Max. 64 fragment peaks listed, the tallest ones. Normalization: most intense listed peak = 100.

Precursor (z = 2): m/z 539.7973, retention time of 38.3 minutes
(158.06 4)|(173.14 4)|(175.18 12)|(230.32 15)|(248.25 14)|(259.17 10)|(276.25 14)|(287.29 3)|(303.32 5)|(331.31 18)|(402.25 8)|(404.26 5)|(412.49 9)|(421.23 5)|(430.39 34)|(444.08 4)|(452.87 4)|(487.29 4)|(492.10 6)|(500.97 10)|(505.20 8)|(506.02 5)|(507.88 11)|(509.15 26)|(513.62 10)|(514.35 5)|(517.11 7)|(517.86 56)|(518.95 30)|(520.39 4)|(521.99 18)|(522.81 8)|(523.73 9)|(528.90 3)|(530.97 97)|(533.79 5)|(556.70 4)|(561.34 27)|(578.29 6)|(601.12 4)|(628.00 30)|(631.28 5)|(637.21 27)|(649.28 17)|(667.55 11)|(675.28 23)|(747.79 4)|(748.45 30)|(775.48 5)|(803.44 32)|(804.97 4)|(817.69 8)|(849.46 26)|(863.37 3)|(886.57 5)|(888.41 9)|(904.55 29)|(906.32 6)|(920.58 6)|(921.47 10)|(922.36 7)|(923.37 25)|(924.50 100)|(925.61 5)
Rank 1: [+229.1629]-TVMNQTR
Confidence: very strong
Modifications: a TMT 6/10/11-plex tag on the N-terminus | Molecular formula: C41[13C]4H80N13[15N]O14S | Calculated mass: 1077.5804 Da | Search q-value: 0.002 | Measured neutral mass: 1077.580 Da | Residues whose order the peaks leave open: none
Labelled peaks: 158.06 y1-NH3, 175.18 y1, 259.17 y2-NH3, 276.25 y2, 303.32 a1, 331.31 b1, 402.25 a2, 404.26 y3, 430.39 b2, 530.97 parent-H2O^2+, 561.34 b3, 631.28 y5-H2O, 649.28 y5, 675.28 b4, 748.45 y6, 775.48 a5, 803.44 b5, 886.57 b6-H2O, 904.55 b6

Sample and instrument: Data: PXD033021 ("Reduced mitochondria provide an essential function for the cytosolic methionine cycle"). Origin (species): Paratrimastix pyriformis. Experimental condition: material: cells; tmt channels: differential centrifugation subcellular fractions (LOPIT). Peptides were generated by digestion with trypsin. The mass spectrometer used was Orbitrap Fusion, with CID as the fragmentation method. Fragment masses are of low resolution, good to about 0.5 m/z.